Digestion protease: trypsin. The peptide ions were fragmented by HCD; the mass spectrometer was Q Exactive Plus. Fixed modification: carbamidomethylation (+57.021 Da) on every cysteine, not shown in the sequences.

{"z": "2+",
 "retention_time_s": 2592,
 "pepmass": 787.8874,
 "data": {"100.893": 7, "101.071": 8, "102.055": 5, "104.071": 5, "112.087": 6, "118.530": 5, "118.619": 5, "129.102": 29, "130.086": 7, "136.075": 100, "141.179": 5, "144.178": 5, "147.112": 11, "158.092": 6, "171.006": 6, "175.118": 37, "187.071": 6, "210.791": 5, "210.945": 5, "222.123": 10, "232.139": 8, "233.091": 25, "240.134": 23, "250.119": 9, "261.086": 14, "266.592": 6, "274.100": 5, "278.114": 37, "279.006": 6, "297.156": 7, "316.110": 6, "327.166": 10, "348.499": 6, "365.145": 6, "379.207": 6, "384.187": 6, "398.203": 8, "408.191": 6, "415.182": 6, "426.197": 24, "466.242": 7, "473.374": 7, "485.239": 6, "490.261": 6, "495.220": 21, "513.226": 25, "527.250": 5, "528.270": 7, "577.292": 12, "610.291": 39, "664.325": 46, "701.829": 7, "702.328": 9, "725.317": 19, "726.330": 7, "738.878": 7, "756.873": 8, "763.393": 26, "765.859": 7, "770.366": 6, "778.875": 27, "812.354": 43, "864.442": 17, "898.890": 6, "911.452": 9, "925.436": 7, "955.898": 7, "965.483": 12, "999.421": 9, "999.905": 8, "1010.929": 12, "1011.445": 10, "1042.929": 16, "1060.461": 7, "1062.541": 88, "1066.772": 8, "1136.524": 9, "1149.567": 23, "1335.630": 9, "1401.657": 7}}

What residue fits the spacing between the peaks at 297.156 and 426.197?
The observed gap, 129.041, agrees with the residue mass of glutamate (E), 129.043.

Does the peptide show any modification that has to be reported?
Yes. The peptide carries the following: cyclisation to pyroglutamate on the N-terminus.

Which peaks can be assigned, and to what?
101.071	imm(Q)
102.055	imm(E)
112.087	imm(R-NH3)
158.092	y1-NH3
175.118	y1
187.071	GE internal
222.123	b2-H2O
240.134	b2
274.100	GES internal
297.156	b3
398.203	a4
408.191	b4-H2O
415.182	ESPT internal
426.197	b4
490.261	y4
495.220	b5-H2O
513.226	b5
577.292	y5
664.325	y6
763.393	y7
778.875	p-H2O^2
864.442	y8
911.452	b9
965.483	y9
1062.541	y10
1149.567	y11
1335.630	y13

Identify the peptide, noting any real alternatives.
[-17.0265]-QKGESPTTVSSSIDR, probability 99%

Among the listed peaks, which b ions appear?
b2, b3, b4, b5 and b9.